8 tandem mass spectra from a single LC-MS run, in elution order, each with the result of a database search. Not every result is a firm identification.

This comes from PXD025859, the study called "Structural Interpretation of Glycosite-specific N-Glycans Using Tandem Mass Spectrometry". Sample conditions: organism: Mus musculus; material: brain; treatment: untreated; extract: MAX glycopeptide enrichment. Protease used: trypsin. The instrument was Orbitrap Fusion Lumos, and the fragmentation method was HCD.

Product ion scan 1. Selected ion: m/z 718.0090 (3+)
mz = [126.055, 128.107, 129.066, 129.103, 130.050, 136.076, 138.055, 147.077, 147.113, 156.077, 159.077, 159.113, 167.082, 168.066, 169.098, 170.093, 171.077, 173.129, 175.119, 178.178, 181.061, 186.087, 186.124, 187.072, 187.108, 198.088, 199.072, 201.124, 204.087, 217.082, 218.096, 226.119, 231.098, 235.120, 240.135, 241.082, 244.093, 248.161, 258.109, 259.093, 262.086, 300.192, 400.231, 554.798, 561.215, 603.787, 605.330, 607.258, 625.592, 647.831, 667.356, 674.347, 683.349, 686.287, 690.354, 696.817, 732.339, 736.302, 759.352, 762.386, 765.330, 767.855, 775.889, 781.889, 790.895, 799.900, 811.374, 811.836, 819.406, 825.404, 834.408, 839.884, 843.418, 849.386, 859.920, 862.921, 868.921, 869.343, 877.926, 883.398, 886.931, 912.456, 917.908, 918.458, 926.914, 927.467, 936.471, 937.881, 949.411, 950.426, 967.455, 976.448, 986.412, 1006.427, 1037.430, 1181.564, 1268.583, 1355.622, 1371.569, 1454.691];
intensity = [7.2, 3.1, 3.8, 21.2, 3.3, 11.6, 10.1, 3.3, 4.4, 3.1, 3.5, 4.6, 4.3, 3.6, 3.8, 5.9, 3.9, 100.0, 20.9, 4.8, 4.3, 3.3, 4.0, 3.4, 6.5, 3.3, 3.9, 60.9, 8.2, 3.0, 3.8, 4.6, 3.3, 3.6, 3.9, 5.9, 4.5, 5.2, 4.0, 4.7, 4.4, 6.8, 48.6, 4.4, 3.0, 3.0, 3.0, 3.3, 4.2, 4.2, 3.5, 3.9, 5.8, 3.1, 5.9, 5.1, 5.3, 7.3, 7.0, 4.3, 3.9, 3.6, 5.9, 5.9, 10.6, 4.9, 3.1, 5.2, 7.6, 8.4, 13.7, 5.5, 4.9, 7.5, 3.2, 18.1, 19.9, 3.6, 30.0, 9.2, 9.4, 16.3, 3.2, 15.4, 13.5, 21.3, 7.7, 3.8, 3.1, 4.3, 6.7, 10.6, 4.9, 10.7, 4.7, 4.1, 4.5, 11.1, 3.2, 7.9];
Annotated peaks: 175.119 is y1, 400.231 is y3, 765.330 is y6, 603.787 is y10^2, 696.817 is y12^2, 732.339 is y13^2, 767.855 is y14^2, 811.374 is y15^2, 839.884 is y16^2, 883.398 is y17^2, 926.914 is y18^2, 976.448 is y19^2, 201.124 is b2, 300.192 is b3, 667.356 is y6-98, 554.798 is y10-98^2, 647.831 is y12-98^2, 683.349 is y13-98^2, 762.386 is y15-98^2, 790.895 is y16-98^2, 834.408 is y17-98^2, 877.926 is y18-98^2, 917.908 is y18-18^2, 927.467 is y19-98^2, 173.129 is a2, 129.066 is internal AG, 159.077 is internal SA, 159.113 is internal VS-28, 169.098 is internal VS-18, 187.072 is internal GE, 187.108 is internal VS, 226.119 is internal PQ, 244.093 is internal GEG, 258.109 is internal AGE
Hits:
- TVVSSGSAAGEGEVRPST(ph)PQR: 75%
- TVVSSGSAAGEGEVRPS(ph)TPQR: 20%
The fragments leave the site open.

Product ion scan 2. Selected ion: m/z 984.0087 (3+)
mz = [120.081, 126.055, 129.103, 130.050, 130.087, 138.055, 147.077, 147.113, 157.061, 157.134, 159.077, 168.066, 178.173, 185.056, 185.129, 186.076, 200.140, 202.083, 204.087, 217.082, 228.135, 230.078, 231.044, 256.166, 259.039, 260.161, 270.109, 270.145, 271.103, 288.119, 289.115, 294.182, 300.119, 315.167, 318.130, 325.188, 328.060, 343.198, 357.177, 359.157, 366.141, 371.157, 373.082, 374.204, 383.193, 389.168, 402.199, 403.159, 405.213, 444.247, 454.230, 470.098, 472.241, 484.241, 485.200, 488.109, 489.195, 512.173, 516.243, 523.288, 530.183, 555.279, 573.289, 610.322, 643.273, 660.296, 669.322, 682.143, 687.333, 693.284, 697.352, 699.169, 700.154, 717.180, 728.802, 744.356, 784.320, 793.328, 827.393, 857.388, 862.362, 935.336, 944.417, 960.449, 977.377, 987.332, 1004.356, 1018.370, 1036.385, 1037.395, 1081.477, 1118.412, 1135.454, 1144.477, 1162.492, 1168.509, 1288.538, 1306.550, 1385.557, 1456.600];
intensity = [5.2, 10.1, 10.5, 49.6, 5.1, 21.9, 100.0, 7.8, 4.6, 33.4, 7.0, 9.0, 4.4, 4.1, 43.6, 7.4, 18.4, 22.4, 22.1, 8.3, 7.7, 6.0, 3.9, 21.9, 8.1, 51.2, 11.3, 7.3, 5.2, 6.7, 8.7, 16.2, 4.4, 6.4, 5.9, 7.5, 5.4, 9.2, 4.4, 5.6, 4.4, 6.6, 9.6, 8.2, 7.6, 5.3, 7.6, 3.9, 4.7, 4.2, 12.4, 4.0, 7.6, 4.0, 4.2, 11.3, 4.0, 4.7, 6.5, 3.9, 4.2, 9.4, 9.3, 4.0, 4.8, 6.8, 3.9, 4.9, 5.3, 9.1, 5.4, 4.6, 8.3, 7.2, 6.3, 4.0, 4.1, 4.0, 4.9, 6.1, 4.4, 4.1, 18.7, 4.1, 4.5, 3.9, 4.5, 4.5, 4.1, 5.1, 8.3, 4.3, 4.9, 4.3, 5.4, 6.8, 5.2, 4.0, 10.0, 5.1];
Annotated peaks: 147.113 is y1, 294.182 is y2, 523.288 is y4, 610.322 is y5, 697.352 is y6, 857.388 is y7, 944.417 is y8, 1081.477 is y9, 1168.509 is y10, 1385.557 is y12, 693.284 is y12^2, 1456.600 is y13, 728.802 is y13^2, 793.328 is y14^2, 1037.395 is y19^2, 259.039 is b2, 373.082 is b3, 488.109 is b4, 717.180 is b6, 129.103 is y1-18, 130.087 is y1-17, 405.213 is y3-17, 784.320 is y14-18^2, 470.098 is b4-18, 699.169 is b6-18, 700.154 is b6-17, 231.044 is a2, 120.081 is imm(F)
Hits:
- C(pyrocam)DNDNDC(cam)GDNSDEAGC(cam)SHSC(cam)SSTQFK: 75%
- other: 25%

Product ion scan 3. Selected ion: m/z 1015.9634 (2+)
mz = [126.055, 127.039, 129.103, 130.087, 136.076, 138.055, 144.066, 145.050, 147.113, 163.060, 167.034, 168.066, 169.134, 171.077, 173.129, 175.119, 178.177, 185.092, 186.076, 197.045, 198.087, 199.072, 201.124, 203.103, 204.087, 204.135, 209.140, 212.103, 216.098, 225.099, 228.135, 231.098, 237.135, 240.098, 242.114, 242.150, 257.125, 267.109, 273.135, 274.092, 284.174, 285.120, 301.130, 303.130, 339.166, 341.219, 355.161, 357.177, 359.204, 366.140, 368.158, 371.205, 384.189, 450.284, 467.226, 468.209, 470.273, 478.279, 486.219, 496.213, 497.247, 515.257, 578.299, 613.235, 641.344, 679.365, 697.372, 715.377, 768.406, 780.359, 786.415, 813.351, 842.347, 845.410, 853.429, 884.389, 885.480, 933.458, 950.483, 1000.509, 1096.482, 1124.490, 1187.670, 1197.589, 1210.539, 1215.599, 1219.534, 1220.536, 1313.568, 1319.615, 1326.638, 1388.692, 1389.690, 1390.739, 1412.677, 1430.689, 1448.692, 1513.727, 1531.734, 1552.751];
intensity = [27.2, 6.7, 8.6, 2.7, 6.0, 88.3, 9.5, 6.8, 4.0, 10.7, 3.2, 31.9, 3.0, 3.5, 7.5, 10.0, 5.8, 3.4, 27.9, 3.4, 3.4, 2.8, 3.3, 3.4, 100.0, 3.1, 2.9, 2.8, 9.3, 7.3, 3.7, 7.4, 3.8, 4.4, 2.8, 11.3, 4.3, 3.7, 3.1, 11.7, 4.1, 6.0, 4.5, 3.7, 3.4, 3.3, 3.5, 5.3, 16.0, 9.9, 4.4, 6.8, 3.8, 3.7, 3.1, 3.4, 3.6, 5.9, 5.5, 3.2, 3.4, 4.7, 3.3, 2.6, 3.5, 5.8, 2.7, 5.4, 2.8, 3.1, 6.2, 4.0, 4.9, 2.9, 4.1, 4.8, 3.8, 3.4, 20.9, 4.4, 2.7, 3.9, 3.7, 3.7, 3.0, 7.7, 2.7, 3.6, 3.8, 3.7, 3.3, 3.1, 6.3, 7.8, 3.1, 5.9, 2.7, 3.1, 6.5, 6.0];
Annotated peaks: 175.119 is y1, 359.204 is y3, 613.235 is y5, 813.351 is y7, 884.389 is y8, 1313.568 is y12, 216.098 is b2, 303.130 is b3, 515.257 is y5-98, 715.377 is y7-98, 786.415 is y8-98, 885.480 is y9-98, 1000.509 is y10-98, 1215.599 is y12-98, 1430.689 is y14-98, 1531.734 is y15-98, 198.087 is b2-18, 199.072 is b2-17, 285.120 is b3-18, 384.189 is b4-18, 486.219 is b5-17
Hits:
- QSSVTSQSQDVASLSS(ph)PSR: 85%
- QSSVTSQSQDVASLS(ph)SPSR: 15%
The fragments leave the site open.
Precursor error: +8.3 ppm

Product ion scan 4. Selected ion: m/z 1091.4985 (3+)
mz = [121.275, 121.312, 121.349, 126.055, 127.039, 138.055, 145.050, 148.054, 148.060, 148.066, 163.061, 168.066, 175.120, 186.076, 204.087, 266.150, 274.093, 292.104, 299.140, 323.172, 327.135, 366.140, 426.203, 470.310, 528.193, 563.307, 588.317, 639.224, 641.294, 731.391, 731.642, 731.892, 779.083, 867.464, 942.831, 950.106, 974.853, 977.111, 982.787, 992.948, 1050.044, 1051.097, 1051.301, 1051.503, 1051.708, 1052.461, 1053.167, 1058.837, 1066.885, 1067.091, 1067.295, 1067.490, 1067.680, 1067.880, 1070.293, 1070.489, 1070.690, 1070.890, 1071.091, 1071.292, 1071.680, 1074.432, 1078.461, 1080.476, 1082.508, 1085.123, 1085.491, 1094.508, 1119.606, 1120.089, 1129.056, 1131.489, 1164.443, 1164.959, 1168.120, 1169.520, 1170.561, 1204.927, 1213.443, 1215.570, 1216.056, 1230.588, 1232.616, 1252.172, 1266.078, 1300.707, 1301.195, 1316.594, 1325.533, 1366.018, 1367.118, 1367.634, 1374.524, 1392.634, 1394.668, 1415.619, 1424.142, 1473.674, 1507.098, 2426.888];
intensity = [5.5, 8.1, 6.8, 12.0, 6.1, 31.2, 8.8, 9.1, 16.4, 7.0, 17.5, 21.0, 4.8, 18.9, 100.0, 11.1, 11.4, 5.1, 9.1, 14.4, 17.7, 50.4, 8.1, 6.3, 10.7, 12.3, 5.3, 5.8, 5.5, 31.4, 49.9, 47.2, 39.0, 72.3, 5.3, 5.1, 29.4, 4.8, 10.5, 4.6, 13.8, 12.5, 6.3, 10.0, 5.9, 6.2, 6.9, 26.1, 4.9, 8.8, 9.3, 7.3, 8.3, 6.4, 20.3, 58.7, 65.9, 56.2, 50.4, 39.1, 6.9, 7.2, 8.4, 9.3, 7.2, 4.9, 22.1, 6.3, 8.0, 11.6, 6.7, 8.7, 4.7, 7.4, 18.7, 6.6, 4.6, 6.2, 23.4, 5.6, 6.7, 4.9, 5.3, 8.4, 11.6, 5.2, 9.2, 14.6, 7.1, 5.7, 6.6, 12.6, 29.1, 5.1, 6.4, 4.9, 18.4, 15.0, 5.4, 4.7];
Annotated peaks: 175.120 is y1, 563.307 is y5, 992.948 is y18^2, 1266.078 is y23^2, 1316.594 is y24^2, 1367.118 is y25^2, 1424.142 is y26^2, 1473.674 is y27^2, 982.787 is y27^3, 327.135 is b2, 426.203 is b3, 641.294 is b5, 1415.619 is y26-17^2, 1169.520 is b10-18, 299.140 is a2, 1058.837 is p-98^3, 1085.491 is p-18^3
Hits:
- YYVNTTTNETTWERPSSSPGISAS(ph)PGPHR: 40%
- YYVNTTTNETTWERPSSS(ph)PGISASPGPHR: 20%
- YYVNTTTNETTWERPSSSPGIS(ph)ASPGPHR: 15%
- YYVNTTTNETTWERPSS(ph)SPGISASPGPHR: 5%
- other: 20%
The fragments leave the site open.

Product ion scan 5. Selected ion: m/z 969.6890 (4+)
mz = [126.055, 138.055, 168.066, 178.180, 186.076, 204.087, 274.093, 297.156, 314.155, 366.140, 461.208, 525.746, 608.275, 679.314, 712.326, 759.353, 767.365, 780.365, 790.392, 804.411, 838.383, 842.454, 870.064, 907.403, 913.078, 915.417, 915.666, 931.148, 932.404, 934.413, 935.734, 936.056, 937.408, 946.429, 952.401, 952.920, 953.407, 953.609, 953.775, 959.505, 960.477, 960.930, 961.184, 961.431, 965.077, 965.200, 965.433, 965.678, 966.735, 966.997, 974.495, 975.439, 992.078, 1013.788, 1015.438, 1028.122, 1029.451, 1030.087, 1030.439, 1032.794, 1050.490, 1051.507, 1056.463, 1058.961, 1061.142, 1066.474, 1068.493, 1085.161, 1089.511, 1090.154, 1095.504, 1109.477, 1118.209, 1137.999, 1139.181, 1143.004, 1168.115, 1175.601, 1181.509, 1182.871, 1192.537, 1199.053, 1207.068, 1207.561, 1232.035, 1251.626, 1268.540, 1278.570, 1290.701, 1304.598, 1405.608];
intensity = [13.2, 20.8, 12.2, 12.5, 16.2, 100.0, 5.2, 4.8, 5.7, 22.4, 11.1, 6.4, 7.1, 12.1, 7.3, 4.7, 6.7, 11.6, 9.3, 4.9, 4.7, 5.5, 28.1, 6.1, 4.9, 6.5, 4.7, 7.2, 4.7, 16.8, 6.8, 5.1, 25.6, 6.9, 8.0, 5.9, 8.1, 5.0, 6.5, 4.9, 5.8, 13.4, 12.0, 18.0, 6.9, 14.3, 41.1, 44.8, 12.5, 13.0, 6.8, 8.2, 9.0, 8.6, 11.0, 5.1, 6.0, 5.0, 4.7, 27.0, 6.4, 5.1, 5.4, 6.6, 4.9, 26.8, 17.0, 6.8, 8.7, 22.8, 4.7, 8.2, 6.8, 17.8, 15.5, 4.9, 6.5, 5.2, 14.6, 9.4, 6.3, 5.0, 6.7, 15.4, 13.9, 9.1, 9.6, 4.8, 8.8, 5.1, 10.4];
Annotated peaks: 1304.598 is y24^2, 870.064 is y24^3, 946.429 is y26^3, 975.439 is y27^3, 1013.788 is y28^3, 1032.794 is y29^3, 1066.474 is y30^3, 1090.154 is y31^3, 1139.181 is y32^3, 461.208 is b4, 608.275 is b5, 679.314 is b6, 780.365 is b7, 952.401 is b9, 1268.540 is b12, 838.383 is b25^3, 1095.504 is b32^3, 314.155 is b3-18, 965.433 is p-17^4, 953.407 is b9 isotope, 965.678 is p-17^4 isotope
Hits:
- MSLEFATGDSTQPN(deam)GGLSHTGTPKPPGVQM(ox)DQPC(cam)C(cam)R: 30%
- MSLEFATGDSTQPNGGLSHTGTPKPPGVQ(deam)M(ox)DQPC(cam)C(cam)R: 15%
- MSLEFATGDSTQPNGGLSHTGTPKPPGVQM(ox)DQ(deam)PC(cam)C(cam)R: 15%
- MSLEFATGDSTQPNGGLSHTGTPKPPGVQM(ox)DQPC(cam)C(cam)R(cit): 5%
- other: 35%
The fragments leave the site open.

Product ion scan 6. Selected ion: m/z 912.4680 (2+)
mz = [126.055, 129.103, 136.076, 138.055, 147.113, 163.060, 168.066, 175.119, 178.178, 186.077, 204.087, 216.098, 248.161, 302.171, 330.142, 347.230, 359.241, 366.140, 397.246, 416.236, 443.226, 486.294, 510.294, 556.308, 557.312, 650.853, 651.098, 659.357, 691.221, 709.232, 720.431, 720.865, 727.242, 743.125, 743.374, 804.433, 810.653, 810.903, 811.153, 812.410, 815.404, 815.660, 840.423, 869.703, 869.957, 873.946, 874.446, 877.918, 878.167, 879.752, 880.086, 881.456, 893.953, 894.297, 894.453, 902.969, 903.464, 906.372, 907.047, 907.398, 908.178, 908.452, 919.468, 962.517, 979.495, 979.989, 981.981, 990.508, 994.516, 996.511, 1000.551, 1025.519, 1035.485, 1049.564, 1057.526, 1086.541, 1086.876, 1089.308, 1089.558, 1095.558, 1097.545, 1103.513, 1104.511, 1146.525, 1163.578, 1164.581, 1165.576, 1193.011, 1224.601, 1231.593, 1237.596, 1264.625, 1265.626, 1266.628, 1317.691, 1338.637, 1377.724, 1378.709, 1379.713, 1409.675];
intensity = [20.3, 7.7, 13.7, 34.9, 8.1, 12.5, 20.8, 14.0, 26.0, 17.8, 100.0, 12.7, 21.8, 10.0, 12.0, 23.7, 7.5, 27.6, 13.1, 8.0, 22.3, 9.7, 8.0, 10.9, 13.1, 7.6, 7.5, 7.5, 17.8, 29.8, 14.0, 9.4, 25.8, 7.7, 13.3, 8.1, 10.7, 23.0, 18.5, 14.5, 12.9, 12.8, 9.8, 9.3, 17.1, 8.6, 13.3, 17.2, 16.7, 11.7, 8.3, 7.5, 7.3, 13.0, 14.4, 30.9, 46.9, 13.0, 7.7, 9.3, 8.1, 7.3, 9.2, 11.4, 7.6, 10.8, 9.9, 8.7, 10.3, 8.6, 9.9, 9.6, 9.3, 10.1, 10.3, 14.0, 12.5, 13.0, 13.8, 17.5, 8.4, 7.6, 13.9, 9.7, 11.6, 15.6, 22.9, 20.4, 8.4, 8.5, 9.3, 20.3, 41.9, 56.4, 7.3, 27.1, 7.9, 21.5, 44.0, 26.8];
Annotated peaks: 147.113 is y1, 248.161 is y2, 347.230 is y3, 510.294 is y4, 720.431 is y6, 994.516 is y8, 1095.558 is y9, 1224.601 is y10, 1338.637 is y11, 1409.675 is y12, 812.410 is y14^2, 302.171 is b3, 486.294 is b5, 1104.511 is b10, 129.103 is y1-18, 397.246 is b4-18, 903.464 is p-18^2, 136.076 is imm(Y)
Hits:
- SITIANQ(deam)TNC(cam)PLYVTK: 80%
- SITIAN(deam)QTNC(cam)PLYVTK: 15%
The fragments leave the site open.

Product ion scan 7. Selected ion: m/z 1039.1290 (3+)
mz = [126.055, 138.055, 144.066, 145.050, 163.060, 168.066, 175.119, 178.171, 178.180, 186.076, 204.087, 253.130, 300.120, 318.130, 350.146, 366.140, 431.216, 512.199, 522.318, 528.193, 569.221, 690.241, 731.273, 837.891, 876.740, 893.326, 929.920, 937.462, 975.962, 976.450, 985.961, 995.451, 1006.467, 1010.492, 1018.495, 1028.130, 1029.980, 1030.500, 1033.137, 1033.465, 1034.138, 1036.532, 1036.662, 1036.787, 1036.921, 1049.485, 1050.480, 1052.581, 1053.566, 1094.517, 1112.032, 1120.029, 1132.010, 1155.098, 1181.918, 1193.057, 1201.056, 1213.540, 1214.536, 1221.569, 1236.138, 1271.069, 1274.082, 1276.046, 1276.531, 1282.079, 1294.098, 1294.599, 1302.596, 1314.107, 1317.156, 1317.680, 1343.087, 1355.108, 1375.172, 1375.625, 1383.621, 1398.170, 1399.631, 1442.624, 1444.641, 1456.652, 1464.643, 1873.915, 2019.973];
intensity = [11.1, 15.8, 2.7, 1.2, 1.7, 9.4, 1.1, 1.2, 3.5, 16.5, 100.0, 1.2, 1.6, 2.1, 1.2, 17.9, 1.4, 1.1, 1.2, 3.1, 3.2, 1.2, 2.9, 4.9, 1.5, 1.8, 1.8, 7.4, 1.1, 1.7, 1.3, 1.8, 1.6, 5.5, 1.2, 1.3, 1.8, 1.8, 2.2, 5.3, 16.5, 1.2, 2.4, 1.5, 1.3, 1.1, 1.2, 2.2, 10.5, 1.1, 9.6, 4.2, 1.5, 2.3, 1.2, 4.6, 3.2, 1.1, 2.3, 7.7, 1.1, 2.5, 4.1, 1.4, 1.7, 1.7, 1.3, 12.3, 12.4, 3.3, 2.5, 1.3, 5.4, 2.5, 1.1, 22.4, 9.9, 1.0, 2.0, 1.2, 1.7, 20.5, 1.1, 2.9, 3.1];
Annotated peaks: 985.961 is y18^2, 1050.480 is y19^2, 1132.010 is y20^2, 1213.540 is y21^2, 1271.069 is y22^2, 1343.087 is y24^2, 1399.631 is y25^2, 318.130 is b3, 431.216 is b4, 1294.098 is y24-98^2, 300.120 is b3-18, 1006.467 is p-98^3, 1033.137 is p-18^3, 1033.465 is p-17^3
Hits:
- STELGSDYYELSDSRGSAQESLDTIS(ph)PK: 60%
- STELGSDYYELSDSRGSAQES(ph)LDTISPK: 10%
- STELGSDYYELSDSRGSAQESLDT(ph)ISPK: 10%
- other: 20%
The fragments leave the site open.

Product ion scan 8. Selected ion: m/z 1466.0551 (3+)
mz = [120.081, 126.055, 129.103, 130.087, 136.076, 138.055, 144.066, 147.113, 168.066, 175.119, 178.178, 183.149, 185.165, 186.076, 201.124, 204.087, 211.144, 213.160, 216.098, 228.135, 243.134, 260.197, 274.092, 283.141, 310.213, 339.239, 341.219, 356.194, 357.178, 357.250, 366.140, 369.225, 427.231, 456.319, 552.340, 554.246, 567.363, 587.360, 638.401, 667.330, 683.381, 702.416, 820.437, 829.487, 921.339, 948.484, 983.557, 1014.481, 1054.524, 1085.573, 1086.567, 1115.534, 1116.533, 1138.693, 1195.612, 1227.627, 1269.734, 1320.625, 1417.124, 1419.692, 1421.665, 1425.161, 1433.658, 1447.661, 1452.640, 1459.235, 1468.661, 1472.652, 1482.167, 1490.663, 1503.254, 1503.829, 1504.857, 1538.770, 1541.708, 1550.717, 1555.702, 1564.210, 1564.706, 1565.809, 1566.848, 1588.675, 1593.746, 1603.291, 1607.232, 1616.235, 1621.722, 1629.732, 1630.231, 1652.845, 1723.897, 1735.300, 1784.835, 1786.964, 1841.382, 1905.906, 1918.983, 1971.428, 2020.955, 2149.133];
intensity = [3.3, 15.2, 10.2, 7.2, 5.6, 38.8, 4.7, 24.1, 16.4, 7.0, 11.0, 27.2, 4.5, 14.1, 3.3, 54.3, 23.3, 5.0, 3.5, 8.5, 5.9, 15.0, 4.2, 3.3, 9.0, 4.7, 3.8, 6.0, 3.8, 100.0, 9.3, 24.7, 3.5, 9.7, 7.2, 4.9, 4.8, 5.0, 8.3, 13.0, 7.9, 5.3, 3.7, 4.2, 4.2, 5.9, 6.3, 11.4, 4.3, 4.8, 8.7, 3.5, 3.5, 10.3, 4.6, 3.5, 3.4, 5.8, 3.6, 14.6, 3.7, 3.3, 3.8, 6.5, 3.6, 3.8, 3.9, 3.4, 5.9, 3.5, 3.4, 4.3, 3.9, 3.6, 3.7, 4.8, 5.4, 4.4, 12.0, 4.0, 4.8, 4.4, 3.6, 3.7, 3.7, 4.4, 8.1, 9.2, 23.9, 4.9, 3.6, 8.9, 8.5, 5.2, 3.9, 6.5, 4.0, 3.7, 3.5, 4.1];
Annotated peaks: 147.113 is y1, 260.197 is y2, 357.250 is y3, 456.319 is y4, 587.360 is y5, 829.487 is y7, 1138.693 is y10, 1269.734 is y11, 1503.829 is y13, 1086.567 is y19^2, 228.135 is b2, 356.194 is b3, 427.231 is b4, 1085.573 is b10, 1490.663 is b27^2, 1564.210 is b28^2, 1629.732 is b29^2, 129.103 is y1-18, 130.087 is y1-17, 339.239 is y3-18, 1482.167 is b27-17^2, 1555.702 is b28-17^2, 310.213 is internal PIV, 552.340 is internal PIVLE, 683.381 is internal PIVLEM, 120.081 is imm(F), 136.076 is imm(Y), 1564.706 is b28^2 isotope, 1630.231 is b29^2 isotope
Hits:
- LNQATVTSNRPGLFYGQ(deam)C(cam)SEIC(cam)GSNHSFMPIVLEMVPLK: 35%
- LNQATVTSNRPGLFYGQC(cam)SEIC(cam)GSN(deam)HSFMPIVLEMVPLK: 30%
- LNQATVTSN(deam)RPGLFYGQC(cam)SEIC(cam)GSNHSFMPIVLEMVPLK: 10%
- other: 25%
The fragments leave the site open.